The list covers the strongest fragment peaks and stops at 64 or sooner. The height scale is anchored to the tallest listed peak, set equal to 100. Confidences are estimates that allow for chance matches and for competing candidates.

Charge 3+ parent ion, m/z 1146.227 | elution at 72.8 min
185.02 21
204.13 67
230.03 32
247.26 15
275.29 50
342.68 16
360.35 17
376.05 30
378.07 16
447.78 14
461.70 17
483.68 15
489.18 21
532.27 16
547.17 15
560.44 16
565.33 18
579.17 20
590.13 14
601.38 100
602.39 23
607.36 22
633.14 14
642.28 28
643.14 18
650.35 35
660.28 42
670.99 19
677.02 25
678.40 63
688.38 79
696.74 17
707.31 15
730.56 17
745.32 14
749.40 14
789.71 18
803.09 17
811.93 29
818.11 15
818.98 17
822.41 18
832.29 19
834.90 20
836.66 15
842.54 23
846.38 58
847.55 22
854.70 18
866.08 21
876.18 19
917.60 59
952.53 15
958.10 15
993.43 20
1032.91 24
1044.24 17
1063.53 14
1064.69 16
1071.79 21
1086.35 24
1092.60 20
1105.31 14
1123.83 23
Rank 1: LYTQTAPGVYAFSGTTAAQGVGASGYAGTSPQTAGK
Posterior probability: 90%
Other possibilities: n/a
Modifications: none; Matched intensity: 46%; Cleavages seen: 14 of 35; Protein: TonB-dependent receptor (HKX05_19900, A0A7Y7QYJ5); Precursor neutral mass: 3435.659 Da; Residues whose order the peaks leave open: L1-T3, Q4-T5, P7-G8, V9-A17, Q19-V21, A23-Y26, G28-T29, P31-T33, G35-K36
Annotation: 204.13 y_2, 275.29 y_3, 601.38 y_6, 688.38 y_7, 846.38 y_9, 917.60 y_10, 677.02 y_15²⁺, 818.98 y_18²⁺, 854.70 y_19²⁺, 378.07 b_3, 607.36 b_5, 678.40 b_6, 832.29 b_8, 1071.79 b_22²⁺, 489.18 b_4-NH3, 660.28 b_6-H2O, 602.39 y_6 iso1, 847.55 y_9 iso1

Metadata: The study covers Rhizobium sp. Leaf68 and Sphingomonas sp. Leaf257. Protein cleavage by trypsin. The spectra come from Orbitrap Fusion, and fragmentation was by HCD. Fragment m/z values are accurate only to about 0.5.